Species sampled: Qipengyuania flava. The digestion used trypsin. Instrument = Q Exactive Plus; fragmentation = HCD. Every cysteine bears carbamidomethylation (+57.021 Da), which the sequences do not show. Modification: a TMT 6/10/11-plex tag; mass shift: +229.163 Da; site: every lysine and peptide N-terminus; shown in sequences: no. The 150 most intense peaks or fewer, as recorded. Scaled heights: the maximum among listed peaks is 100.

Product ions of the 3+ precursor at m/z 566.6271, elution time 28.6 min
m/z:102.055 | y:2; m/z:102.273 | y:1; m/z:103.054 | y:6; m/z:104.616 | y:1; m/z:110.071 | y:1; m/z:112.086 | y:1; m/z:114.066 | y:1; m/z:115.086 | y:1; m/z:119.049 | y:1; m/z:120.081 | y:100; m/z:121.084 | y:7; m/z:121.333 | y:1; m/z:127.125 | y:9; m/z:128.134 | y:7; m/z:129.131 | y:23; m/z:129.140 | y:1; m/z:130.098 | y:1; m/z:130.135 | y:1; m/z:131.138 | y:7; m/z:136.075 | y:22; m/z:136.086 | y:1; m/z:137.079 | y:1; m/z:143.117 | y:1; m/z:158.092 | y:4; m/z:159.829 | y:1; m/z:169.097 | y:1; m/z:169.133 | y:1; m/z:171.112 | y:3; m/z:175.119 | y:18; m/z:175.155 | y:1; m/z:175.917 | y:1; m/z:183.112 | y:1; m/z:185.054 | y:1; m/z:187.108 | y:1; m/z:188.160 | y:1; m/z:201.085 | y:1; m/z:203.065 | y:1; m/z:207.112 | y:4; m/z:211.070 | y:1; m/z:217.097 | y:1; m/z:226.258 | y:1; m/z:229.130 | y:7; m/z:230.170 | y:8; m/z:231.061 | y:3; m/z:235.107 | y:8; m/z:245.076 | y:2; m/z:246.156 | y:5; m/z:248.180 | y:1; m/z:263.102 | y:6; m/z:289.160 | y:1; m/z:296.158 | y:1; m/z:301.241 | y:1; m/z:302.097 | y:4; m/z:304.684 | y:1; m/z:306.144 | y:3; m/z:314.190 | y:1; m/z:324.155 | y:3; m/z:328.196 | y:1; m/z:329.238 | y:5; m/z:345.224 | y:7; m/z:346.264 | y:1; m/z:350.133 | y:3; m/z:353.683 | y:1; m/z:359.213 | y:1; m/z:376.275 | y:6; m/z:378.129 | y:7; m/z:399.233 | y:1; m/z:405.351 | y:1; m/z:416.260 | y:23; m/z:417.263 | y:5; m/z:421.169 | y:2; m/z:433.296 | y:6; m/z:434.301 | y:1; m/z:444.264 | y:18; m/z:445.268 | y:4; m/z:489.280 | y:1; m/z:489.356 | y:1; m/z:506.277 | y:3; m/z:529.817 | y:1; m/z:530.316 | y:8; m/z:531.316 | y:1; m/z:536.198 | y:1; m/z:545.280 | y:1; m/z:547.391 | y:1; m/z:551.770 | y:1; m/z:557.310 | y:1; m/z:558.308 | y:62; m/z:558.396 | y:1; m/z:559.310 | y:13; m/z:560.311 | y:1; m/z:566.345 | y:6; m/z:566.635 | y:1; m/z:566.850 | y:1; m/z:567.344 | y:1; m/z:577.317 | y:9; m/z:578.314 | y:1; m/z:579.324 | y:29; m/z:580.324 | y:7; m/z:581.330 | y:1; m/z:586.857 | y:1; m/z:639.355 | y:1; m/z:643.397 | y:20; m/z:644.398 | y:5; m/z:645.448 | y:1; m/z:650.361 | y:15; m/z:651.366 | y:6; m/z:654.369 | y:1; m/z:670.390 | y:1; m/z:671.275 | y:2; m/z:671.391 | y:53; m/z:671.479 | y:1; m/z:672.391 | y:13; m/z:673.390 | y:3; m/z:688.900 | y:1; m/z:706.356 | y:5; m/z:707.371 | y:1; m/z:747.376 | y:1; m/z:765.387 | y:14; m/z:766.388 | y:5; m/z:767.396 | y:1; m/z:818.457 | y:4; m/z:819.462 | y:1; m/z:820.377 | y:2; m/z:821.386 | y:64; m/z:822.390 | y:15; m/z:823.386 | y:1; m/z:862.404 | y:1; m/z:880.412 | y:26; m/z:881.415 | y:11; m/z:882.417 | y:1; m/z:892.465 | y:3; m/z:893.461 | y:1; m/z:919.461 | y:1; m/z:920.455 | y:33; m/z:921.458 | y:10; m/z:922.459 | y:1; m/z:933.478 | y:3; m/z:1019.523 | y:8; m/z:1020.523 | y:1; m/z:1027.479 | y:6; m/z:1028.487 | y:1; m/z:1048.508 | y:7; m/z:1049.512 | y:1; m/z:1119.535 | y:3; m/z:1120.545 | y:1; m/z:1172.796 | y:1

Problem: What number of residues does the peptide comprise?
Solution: Its length is 13 residues.

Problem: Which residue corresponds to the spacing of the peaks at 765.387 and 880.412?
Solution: Gap of 115.025 observed, consistent with residue mass 115.027 for aspartate (D).

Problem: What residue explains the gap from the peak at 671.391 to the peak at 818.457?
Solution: A residue mass of 147.068, that of phenylalanine (F), matches the observed gap of 147.066.

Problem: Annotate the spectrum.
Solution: 175.119 y1, 246.156 y2, 345.224 y3, 416.260 y4, 579.324 y5, 650.361 y6, 765.387 y7, 880.412 y8, 1027.479 y9, 329.238 b1, 444.264 b2, 558.308 b3, 671.391 b4, 818.457 b5, 933.478 b6, 1048.508 b7, 158.092 y1-17, 229.130 y2-17, 328.196 y3-17, 399.233 y4-17, 862.404 y8-18, 654.369 b4-17, 301.241 a1, 530.316 a3, 643.397 a4, 1020.523 a7, 143.117 int AV-28, 171.112 int AV, 203.065 int DN[Deamidated]-28, 207.112 int AY-28, 231.061 int DN[Deamidated], 235.107 int AY, 263.102 int FD, 302.097 int DN[Deamidated]A, 306.144 int AYA, 350.133 int N[Deamidated]AY, 378.129 int FDN[Deamidated], 421.169 int N[Deamidated]AYA, 112.086 Imm-R-17, 120.081 Imm-F, 136.075 Imm-Y, 230.170 intact tag, 127.125 reporter ion, 128.134 reporter ion, 129.131 reporter ion, 129.140 reporter ion, 130.135 reporter ion, 131.138 reporter ion, 121.084 Imm-F M+1, 137.079 Imm-Y M+1, 417.263 y4 M+1, 445.268 b2 M+1, 531.316 a3 M+1, 559.310 b3 M+1, 560.311 b3 M+2, 580.324 y5 M+1, 581.330 y5 M+2, 644.398 a4 M+1, 651.366 y6 M+1, 672.391 b4 M+1, 673.390 b4 M+2, 766.388 y7 M+1, 767.396 y7 M+2, 819.462 b5 M+1, 881.415 y8 M+1, 882.417 y8 M+2, 1028.487 y9 M+1, 1049.512 b7 M+1

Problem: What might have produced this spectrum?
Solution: VDNLFDN[Deamidated]AYAVAR
Assignment confidence: 99%
Not ruled out: -

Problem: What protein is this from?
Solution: TonB-dependent receptor (D0Y83_08845, A0A222EW14), residues 711 to 723.

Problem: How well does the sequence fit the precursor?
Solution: The expected m/z is 566.6281, making the error -1.7 ppm.

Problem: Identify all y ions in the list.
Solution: y1, y2, y3, y4, y5, y6, y7, y8 and y9.